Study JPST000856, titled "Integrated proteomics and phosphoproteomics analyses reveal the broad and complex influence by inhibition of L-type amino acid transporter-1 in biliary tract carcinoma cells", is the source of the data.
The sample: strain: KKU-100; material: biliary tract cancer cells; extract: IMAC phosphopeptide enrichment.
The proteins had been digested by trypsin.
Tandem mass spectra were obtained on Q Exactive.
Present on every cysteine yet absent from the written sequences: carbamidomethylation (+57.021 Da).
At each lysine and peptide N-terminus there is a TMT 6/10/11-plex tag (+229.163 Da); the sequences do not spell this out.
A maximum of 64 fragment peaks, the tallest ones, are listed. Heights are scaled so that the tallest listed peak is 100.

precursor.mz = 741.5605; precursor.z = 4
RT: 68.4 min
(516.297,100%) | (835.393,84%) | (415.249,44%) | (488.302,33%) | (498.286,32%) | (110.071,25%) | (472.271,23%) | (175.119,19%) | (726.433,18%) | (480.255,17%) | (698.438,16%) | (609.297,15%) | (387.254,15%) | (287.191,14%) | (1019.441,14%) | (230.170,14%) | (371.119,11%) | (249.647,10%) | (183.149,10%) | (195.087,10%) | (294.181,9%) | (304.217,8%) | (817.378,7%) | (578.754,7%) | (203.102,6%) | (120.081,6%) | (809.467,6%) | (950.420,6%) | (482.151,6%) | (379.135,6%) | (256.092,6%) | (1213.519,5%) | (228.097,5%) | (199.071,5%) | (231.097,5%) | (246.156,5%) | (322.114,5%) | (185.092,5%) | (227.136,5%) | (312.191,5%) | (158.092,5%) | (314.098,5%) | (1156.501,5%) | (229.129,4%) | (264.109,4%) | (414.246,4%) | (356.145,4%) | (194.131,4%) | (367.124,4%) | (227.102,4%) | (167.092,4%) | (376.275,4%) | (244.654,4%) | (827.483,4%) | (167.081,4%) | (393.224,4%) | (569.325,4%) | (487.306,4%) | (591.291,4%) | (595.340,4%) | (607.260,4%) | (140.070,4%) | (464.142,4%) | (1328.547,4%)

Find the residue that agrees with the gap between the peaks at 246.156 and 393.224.
A residue mass of 147.068, that of phenylalanine (F), matches the observed gap of 147.068.

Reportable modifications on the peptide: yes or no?
Yes, phosphorylation on S9 and phosphorylation on S16.

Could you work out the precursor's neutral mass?
The value is 2962.213 Da, the product of (m/z − 1.00728) and 4.

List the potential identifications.
GQTPLTEGS[Phospho]EDLDGHS[Phospho]DPEESFAR (95%)

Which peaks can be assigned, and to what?
175.119	y1 +R
246.156	y2 +A
393.224	y3 +F
480.255	y4 +S
609.297	y5 +E
835.393	y7 +PE
950.420	y8 +D
287.191	b1 +G
415.249	b2 +Q
516.297	b3 +T
726.433	b5 +PL
827.483	b6 +T
158.092	y1-NH3
229.129	y2-NH3
591.291	y5-H2O
817.378	y7-H2O
1019.441	y9-H3PO4
1156.501	y10-H3PO4
578.754	y10-H3PO4++
1213.519	y11-H3PO4
607.260	y11-H3PO4++
1328.547	y12-H3PO4
498.286	b3-H2O
595.340	b4-H2O
809.467	b6-H2O
387.254	a2
488.302	a3
698.438	a5
167.092	int GH-CO
195.087	int GH
203.102	int TE-CO
227.102	int PE
231.097	int TE
294.181	int TPL-H2O
312.191	int TPL
356.145	int PEE
110.071	immonium H
120.081	immonium F
230.170	intact tag

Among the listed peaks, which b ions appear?
b1, b2, b3, b5 and b6.